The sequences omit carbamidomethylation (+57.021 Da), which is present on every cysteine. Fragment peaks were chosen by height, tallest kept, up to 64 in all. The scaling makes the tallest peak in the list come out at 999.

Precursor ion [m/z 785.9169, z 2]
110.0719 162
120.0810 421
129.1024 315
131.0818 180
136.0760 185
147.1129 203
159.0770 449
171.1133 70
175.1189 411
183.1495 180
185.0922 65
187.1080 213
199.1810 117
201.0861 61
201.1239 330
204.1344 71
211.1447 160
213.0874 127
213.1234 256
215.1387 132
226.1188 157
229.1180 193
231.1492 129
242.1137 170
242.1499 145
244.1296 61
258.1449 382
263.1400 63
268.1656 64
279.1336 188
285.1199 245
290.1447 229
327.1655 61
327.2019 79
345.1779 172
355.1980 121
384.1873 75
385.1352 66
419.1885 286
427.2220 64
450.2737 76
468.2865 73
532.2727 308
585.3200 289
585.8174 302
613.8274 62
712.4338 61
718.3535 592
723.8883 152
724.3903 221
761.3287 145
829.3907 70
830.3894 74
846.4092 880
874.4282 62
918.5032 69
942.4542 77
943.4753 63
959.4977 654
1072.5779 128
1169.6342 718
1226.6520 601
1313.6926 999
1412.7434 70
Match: SAVSGPLLQWLEDR
Confidence: 0.99
Chemical formula: C70H111N19O22
Theoretical neutral mass: 1569.8151 Da
Matched intensity: 68%
Bond coverage: 12 of 13
Stretches of unproven order: S1-A2
Peak annotations:
110.0719 162 unassigned
120.0810 421 unassigned
129.1024 315 unassigned
131.0818 180 a2
136.0760 185 unassigned
147.1129 203 unassigned
159.0770 449 b2
171.1133 70 int(AV)
175.1189 411 y1
183.1495 180 int(PL-28)
185.0922 65 unassigned
187.1080 213 int(VS)
199.1810 117 unassigned
201.0861 61 unassigned
201.1239 330 unassigned
204.1344 71 unassigned
211.1447 160 int(PL)
213.0874 127 unassigned
213.1234 256 unassigned
215.1387 132 unassigned
226.1188 157 int(VSG-18)
229.1180 193 unassigned
231.1492 129 unassigned
242.1137 170 int(SGP)
242.1499 145 int(LQ)
244.1296 61 int(VSG)
258.1449 382 b3
263.1400 63 unassigned
268.1656 64 int(GPL)
279.1336 188 unassigned
285.1199 245 unassigned
290.1447 229 y2
327.1655 61 b4-18
327.2019 79 unassigned
345.1779 172 b4
355.1980 121 int(SGPL)
384.1873 75 b5-18
385.1352 66 unassigned
419.1885 286 y3
427.2220 64 unassigned
450.2737 76 unassigned
468.2865 73 unassigned
532.2727 308 y4
585.3200 289 y9(2+)
585.8174 302 y9(2+) iso1
613.8274 62 y10(2+)
712.4338 61 unassigned
718.3535 592 y5
723.8883 152 unassigned
724.3903 221 unassigned
761.3287 145 unassigned
829.3907 70 y6-17
830.3894 74 y6-17 iso1
846.4092 880 y6
874.4282 62 unassigned
918.5032 69 unassigned
942.4542 77 unassigned
943.4753 63 unassigned
959.4977 654 y7
1072.5779 128 y8
1169.6342 718 y9
1226.6520 601 y10
1313.6926 999 y11
1412.7434 70 y12

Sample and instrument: The sample derives from Homo sapiens. Experimental condition: material: peripheral blood mononuclear cell nuclear extract; treatment: none (nuclear proteome); extract: nuclear extract, FASP digest; method: label-free, SAX fractionation; fraction: SAX pH 3. Fragmented using HCD.